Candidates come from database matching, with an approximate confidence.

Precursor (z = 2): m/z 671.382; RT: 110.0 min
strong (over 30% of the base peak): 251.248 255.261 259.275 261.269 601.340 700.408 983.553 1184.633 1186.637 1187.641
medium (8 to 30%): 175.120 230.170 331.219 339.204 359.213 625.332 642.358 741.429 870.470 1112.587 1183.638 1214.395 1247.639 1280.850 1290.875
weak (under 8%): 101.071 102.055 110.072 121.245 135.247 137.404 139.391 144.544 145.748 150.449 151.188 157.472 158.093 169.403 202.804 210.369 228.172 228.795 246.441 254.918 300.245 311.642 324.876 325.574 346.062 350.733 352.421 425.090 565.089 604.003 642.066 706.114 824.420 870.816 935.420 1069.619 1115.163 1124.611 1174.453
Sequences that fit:
* [TMT6plex]-EIEVPLQER | 0.98
Mods: a TMT 6/10/11-plex tag on the N-terminus
Chemical formula: C56[13C]4H101N14[15N]O19
Calculated monoisotopic mass: 1340.7503 Da
Matched intensity: 36%
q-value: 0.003
Protein's organism: Mytilus galloprovincialis
Neutral mass: 1340.749 Da
Order not shown by the fragments: P5-E8
Peak identities:
700.408: b4
601.340: b3
983.553: y8
642.358: y5
175.120: y1
230.170: intact tag
359.213: b1
870.470: y7
625.332: y5-NH3
741.429: y6
331.219: a1
339.204: internal PLQ
158.093: y1-NH3
101.071: imm. Q
102.055: imm. E

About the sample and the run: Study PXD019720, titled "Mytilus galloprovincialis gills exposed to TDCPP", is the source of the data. Sample species: Mytilus galloprovincialis. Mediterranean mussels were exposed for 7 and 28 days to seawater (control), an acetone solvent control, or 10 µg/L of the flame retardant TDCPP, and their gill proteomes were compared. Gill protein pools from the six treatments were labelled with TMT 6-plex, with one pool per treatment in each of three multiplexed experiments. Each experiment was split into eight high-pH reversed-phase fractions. Recorded for this sample: run type: fraction series; material: gills; mixed conditions: control, solvent control (acetone) and TDCPP 10 µg/L at 7 and 28 days; extract: high pH reversed-phase peptide fraction; fraction: fraction 1. The protein sample was treated with trypsin for digestion. Mass spectrometer: LTQ Orbitrap Elite.